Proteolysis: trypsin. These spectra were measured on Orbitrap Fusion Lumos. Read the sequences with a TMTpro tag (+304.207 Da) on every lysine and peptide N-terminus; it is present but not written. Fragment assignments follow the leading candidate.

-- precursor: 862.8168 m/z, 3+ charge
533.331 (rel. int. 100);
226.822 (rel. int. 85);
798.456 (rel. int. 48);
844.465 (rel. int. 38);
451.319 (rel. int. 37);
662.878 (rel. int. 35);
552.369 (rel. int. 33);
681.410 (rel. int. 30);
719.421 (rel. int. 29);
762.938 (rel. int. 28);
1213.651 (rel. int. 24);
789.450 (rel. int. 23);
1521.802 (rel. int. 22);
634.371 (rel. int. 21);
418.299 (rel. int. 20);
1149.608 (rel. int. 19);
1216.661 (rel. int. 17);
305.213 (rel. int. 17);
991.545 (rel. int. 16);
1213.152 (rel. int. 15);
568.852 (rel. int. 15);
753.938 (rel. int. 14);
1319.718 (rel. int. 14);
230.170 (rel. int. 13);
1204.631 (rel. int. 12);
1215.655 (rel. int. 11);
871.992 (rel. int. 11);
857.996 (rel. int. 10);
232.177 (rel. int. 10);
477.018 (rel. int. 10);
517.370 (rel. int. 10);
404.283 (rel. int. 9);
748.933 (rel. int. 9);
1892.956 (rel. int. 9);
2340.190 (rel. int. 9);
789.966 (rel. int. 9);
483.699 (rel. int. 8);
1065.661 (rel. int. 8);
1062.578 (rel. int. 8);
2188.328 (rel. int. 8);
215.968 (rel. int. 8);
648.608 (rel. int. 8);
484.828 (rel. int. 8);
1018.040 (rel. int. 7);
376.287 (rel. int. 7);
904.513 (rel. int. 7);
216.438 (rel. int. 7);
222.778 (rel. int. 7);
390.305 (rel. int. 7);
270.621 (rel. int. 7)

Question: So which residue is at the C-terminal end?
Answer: K = lysine.

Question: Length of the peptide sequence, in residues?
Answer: It contains 16 residues.

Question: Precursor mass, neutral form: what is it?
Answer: Computed: 2585.429 Da. Method: (m/z − 1.00728) × 3.

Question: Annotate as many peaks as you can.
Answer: 451.319 y1 +K, 552.369 y2 +T, 681.410 y3 +E, 844.465 y4 +Y, 991.545 y5 +F, 1062.578 y6 +A, 1149.608 y7 +S, 1319.718 y9 +GL, 1521.802 y11 +AM, 404.283 b1 +V, 1065.661 b5, 533.331 b5++, 568.852 b6++ +A, 634.371 b7++ +M, 662.878 b8++ +G, 719.421 b9++ +L, 762.938 b10++ +S, 798.456 b11++ +A, 871.992 b12++ +F, 1018.040 b14++ +YE, 753.938 b10-H2O++, 789.450 b11-H2O++, 376.287 a1, 305.213 whole tag

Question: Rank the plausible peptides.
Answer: VKGGN[Deamidated]AMGLSAFYETK
Match confidence: fairly confident
Lower-ranked matches: none found

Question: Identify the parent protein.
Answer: Uncharacterized protein (Bd0674, Q6MQ13), residues 185 to 200.

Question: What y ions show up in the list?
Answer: y1, y2, y3, y4, y5, y6, y7, y9 and y11.

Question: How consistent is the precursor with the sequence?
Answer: Taking 862.8188 as the calculated m/z, the error equals -2.3 ppm.

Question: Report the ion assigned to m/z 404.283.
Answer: The peak at m/z 404.283 is the ion b1, which here means the first residue (V), charge 1+.